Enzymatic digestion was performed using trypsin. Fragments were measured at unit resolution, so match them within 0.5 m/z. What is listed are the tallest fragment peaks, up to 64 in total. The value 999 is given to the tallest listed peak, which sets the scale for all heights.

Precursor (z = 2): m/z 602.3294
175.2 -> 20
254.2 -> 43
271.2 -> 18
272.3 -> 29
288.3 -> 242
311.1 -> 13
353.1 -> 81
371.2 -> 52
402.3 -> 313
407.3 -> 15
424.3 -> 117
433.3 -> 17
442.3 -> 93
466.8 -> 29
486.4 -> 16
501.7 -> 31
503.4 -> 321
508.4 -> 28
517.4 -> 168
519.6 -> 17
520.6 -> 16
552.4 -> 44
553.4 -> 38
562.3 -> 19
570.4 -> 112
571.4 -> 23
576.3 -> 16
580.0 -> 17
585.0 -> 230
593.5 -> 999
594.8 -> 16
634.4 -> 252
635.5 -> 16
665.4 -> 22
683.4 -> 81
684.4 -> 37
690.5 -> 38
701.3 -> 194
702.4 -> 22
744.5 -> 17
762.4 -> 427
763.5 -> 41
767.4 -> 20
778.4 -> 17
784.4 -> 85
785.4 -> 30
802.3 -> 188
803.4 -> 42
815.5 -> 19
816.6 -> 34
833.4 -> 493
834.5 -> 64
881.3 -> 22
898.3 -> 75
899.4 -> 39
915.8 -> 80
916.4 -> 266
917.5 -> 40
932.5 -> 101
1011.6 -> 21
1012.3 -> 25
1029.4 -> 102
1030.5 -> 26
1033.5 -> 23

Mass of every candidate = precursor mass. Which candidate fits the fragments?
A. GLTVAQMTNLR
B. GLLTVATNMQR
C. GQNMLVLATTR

Selected: A, GLTVAQMTNLR.

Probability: 99%
Assigned peaks: 175.2 = y1; 254.2 = b3-H2O; 272.3 = b3; 288.3 = y2; 371.2 = b4; 402.3 = y3; 424.3 = b5-H2O; 442.3 = b5; 466.8 = y8 2+; 503.4 = y4; 517.4 = y9 2+; 552.4 = b6-H2O; 570.4 = b6; 571.4 = b6 isotope; 593.5 = precursor-H2O 2+; 634.4 = y5; 635.5 = y5 isotope; 683.4 = b7-H2O; 701.3 = b7; 702.4 = b7 isotope; 762.4 = y6; 763.5 = y6 isotope; 784.4 = b8-H2O; 802.3 = b8; 803.4 = b8 isotope; 815.5 = y7-H2O; 833.4 = y7; 834.5 = y7 isotope; 916.4 = b9; 917.5 = b9 isotope; 932.5 = y8; 1011.6 = b10-H2O; 1033.5 = y9